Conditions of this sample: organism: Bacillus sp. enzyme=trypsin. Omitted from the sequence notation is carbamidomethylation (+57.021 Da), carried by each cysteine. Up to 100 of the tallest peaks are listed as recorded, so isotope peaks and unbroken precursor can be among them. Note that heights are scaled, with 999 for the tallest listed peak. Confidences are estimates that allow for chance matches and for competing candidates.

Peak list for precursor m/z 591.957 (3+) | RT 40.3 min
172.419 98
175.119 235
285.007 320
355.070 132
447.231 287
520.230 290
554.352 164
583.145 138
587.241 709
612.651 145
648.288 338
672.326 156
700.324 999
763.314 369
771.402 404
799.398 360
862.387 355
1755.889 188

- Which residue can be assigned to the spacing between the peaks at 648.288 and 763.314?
  The residue matching the gap of 115.026 is aspartate (D), residue mass 115.027.

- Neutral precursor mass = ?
  Result 1772.849 Da; calc: (m/z − 1.00728) × 3.

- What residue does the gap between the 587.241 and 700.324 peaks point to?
  Between the peaks lies a gap of 113.083, matching leucine or isoleucine (L/I), for which the residue mass is 113.084.

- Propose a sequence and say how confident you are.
  REEDGIVLVDQNACR
Posterior probability: 99%

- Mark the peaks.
  - 700.324: b6
- 587.241: b5
- 771.402: a7
- 763.314: y6
- 799.398: b7
- 862.387: y7
- 648.288: y5
- 520.230: y4
- 175.119: y1

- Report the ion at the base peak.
  m/z: 700.324 | Ion: b6 | Description: the first 6 residues (REEDGI), charge 1+

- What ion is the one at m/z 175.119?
  The ion at m/z 175.119 is y1, corresponding to the last residue (R), charge 1+.